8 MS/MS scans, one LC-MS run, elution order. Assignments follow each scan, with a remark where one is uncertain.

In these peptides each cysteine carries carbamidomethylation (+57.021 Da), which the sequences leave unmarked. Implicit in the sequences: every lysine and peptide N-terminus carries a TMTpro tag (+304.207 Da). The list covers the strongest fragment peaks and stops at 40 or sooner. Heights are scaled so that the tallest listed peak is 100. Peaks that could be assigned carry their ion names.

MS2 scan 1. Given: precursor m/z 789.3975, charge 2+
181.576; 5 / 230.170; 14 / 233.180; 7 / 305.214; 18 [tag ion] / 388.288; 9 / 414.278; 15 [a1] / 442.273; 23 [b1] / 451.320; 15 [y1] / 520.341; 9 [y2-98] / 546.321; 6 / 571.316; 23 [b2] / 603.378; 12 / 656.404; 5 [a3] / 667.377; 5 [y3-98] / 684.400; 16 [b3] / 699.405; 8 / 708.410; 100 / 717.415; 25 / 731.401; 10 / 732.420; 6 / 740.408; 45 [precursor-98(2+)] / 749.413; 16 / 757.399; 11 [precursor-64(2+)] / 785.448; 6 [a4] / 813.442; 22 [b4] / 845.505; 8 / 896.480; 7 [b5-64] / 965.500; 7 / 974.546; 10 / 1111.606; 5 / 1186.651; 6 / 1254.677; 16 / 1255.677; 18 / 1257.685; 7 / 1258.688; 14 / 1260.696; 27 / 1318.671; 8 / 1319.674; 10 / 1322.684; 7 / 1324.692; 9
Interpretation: HELEM[Oxidation]S[Phospho]K
Chance of being right: 0.99
Also possible: none
PTMs: oxidation on M5 and phosphorylation on S6 | Elemental formula: C52[13C]14H111N12[15N]4O23PS | Mass error: -0.8 ppm

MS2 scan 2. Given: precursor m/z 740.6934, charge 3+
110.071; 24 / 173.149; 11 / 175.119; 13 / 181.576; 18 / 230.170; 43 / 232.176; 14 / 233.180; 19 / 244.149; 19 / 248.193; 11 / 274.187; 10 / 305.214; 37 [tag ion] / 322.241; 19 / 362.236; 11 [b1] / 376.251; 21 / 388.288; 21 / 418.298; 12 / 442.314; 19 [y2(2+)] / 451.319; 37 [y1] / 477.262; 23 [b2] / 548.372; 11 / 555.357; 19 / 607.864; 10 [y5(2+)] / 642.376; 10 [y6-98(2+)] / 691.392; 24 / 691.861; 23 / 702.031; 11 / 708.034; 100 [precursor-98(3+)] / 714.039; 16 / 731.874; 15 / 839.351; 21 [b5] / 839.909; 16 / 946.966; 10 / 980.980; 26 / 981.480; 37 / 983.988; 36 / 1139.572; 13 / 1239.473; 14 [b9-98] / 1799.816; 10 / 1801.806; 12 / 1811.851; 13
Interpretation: GDSCDS[Phospho]SEDKK
Chance of being right: 0.95
Also possible: GDSCDSS[Phospho]EDKK, 0.05
The doubt is over which residue is modified.
PTMs: phosphorylation on S6 | Elemental formula: C69[13C]21H150N17[15N]6O36PS | Mass error: -0.7 ppm

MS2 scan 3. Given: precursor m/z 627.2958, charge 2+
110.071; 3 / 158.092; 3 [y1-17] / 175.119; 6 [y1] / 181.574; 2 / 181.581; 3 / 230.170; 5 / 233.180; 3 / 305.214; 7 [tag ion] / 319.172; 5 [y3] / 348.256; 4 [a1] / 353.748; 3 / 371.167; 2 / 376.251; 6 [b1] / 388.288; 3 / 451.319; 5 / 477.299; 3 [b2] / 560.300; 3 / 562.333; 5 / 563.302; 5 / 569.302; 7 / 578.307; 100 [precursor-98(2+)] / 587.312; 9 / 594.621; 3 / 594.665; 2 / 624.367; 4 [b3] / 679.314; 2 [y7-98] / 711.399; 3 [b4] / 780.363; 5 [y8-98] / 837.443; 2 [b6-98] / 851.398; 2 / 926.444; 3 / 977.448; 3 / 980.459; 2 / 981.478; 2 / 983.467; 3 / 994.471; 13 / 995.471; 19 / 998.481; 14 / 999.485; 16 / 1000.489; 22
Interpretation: ATFSGS[Phospho]SGR
Chance of being right: 0.95
Also possible: none
PTMs: phosphorylation on S6 | Elemental formula: C43[13C]7H82N13[15N]2O20P | Mass error: -0.3 ppm

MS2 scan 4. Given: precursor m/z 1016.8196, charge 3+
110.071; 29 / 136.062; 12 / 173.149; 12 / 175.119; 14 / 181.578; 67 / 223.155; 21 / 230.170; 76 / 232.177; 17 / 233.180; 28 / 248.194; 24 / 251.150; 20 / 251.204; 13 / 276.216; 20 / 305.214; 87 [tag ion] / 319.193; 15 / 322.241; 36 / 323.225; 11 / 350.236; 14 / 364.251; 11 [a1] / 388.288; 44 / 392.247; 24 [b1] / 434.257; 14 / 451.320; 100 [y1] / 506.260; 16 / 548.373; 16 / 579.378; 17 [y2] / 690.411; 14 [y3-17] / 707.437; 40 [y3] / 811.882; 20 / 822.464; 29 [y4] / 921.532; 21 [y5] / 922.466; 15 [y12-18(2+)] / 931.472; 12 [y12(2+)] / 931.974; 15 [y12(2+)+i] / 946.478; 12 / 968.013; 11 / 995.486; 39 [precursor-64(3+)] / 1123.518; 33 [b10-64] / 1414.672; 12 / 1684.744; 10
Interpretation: SSGSGSSM[Oxidation]ADERVDY[Phospho]VVVDQQK
Chance of being right: 0.40
Also possible: SS[Phospho]GSGSSM[Oxidation]ADERVDYVVVDQQK, 0.15; SSGS[Phospho]GSSM[Oxidation]ADERVDYVVVDQQK, 0.15; SSGSGS[Phospho]SM[Oxidation]ADERVDYVVVDQQK, 0.10; other, 0.20
The doubt is over which residue is modified.

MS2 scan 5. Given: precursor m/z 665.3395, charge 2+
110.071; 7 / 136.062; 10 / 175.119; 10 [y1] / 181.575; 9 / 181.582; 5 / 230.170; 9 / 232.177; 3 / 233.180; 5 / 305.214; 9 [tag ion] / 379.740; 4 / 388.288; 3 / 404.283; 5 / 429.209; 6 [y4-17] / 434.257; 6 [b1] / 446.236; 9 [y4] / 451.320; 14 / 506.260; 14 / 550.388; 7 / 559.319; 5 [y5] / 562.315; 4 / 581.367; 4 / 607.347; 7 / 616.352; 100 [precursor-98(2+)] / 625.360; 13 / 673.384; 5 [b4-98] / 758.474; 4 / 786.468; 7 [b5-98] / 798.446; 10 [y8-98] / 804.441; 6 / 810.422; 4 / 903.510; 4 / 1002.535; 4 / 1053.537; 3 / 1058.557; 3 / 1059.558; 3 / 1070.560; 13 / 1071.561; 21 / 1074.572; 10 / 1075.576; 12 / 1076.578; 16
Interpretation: ELGS[Phospho]LPSSR
Chance of being right: 0.99
Also possible: none
PTMs: phosphorylation on S4 | Elemental formula: C47[13C]7H94N13[15N]2O21P | Mass error: -1.3 ppm

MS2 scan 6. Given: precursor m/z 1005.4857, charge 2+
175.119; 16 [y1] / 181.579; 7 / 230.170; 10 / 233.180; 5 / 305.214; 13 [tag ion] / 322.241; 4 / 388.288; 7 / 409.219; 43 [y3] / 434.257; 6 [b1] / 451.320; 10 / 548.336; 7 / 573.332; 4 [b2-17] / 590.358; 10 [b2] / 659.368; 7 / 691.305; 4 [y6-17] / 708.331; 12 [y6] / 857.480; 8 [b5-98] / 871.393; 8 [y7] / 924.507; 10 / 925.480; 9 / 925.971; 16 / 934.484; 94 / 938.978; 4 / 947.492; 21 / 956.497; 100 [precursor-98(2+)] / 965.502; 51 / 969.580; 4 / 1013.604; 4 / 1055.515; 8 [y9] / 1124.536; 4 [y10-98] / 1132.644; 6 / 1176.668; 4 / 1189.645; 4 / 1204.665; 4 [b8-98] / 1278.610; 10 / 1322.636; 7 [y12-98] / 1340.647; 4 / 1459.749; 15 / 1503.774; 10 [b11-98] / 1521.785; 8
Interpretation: ERPTS[Phospho]AIYPSDSFR
Chance of being right: 0.95
Also possible: none
PTMs: phosphorylation on S5 | Elemental formula: C79[13C]7H134N21[15N]2O30P | Mass error: -0.6 ppm

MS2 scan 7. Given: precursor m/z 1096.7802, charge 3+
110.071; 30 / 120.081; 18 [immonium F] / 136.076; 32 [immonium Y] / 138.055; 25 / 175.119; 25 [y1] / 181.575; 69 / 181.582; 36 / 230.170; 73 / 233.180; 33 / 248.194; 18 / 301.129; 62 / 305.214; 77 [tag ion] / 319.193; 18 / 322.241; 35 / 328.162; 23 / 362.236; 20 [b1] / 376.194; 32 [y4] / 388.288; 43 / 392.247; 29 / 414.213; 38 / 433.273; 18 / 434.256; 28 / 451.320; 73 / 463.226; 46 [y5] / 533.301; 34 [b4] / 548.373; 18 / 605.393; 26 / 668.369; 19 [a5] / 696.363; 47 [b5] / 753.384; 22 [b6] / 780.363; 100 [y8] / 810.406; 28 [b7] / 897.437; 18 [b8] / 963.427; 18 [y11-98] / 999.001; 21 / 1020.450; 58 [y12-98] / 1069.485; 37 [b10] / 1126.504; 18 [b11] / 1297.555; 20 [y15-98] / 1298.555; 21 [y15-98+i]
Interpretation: GGGGYGGSGDGYNGFGNDGGYGGGS[Phospho]PGYSGGSR
Chance of being right: 0.90
Also possible: none
PTMs: phosphorylation on S25 | Elemental formula: C128[13C]7H188N39[15N]2O54P | Mass error: +1.5 ppm

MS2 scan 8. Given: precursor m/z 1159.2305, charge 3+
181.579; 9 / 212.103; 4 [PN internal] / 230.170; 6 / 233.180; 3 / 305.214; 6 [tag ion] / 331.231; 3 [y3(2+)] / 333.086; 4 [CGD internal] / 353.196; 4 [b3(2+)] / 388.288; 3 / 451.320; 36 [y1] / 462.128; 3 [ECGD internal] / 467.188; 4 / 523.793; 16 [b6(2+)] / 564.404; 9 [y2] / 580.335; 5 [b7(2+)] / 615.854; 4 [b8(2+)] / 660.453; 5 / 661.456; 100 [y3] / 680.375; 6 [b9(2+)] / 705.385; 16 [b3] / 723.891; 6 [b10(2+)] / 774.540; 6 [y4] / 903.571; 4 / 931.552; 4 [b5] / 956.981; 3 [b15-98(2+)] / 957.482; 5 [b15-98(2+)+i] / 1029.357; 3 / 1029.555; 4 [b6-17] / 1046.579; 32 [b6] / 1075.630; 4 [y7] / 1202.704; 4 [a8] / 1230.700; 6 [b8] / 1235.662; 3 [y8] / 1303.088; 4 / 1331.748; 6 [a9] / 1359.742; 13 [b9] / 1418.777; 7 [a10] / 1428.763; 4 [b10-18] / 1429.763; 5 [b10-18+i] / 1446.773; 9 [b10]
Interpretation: REDLLDLAESPNAS[Phospho]DTECGDEIPLK
Chance of being right: 0.90
Also possible: REDLLDLAESPNASDT[Phospho]ECGDEIPLK, 0.05
The doubt is over which residue is modified.
PTMs: phosphorylation on S14 | Elemental formula: C131[13C]14H238N33[15N]4O56PS | Mass error: -0.7 ppm

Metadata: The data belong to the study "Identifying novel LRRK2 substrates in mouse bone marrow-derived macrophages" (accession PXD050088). Species: Mus musculus. Cells lysed in urea buffer, reduced, alkylated, digested with LysC and trypsin, TMTpro 16-plex labelled and pooled. Phosphopeptides enriched by sequential metal oxide affinity chromatography (SMOAC), basic reversed-phase fractionated, analysed on an Orbitrap Eclipse with HCD MS2 or SPS MS3. The sample: material: bone marrow-derived macrophages. The digest was prepared with trypsin. The mass spectrometer used was Orbitrap Eclipse, with HCD as the fragmentation method.